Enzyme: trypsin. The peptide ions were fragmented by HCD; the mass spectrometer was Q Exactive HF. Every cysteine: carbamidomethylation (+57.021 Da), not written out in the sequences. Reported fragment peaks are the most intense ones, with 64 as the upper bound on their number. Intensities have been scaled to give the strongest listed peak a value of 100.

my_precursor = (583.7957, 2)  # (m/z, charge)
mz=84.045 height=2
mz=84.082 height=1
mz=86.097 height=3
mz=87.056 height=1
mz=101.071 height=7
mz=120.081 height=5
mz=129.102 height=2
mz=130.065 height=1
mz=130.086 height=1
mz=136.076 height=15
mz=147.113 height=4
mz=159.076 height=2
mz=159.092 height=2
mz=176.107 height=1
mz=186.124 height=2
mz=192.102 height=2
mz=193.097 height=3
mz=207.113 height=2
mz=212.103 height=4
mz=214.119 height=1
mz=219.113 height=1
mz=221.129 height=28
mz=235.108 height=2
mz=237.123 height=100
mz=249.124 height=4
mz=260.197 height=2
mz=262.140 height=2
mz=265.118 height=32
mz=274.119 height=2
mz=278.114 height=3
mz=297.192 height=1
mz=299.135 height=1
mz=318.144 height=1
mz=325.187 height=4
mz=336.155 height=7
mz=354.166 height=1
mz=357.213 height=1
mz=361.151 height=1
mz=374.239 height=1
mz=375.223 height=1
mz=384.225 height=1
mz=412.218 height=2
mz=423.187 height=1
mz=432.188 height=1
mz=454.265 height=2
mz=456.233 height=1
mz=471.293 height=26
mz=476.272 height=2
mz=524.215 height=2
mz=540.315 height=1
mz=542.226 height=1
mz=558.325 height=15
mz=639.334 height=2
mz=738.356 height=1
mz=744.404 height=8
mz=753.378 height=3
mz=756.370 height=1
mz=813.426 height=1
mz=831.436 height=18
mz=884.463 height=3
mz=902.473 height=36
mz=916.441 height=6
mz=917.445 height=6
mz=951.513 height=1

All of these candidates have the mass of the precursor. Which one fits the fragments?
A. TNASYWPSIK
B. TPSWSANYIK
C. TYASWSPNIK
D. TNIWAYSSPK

Option C.

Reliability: near certain, 99%
Fragment assignments:
- Imm-K-NH3, 84.082
- Imm-L/I, 86.097
- Imm-N, 87.056
- y_1-H2O, 129.102
- y_1-NH3, 130.086
- Imm-Y, 136.076
- y_1, 147.113
- AS internal, 159.076
- Imm-W, 159.092
- YA-CO internal, 207.113
- PN internal, 212.103
- YA internal, 235.108
- a_2, 237.123
- y_2, 260.197
- b_2, 265.118
- SW internal, 274.119
- SPN internal, 299.135
- b_3-H2O, 318.144
- PNI internal, 325.187
- b_3, 336.155
- y_3-NH3, 357.213
- SWS internal, 361.151
- y_3, 374.239
- SPNI internal, 412.218
- b_4, 423.187
- ASWS internal, 432.188
- y_4-NH3, 454.265
- y_4, 471.293
- y_5-H2O, 540.315
- y_5, 558.325
- y_6, 744.404
- y_7-H2O, 813.426
- y_7, 831.436
- y_8-H2O, 884.463
- y_8, 902.473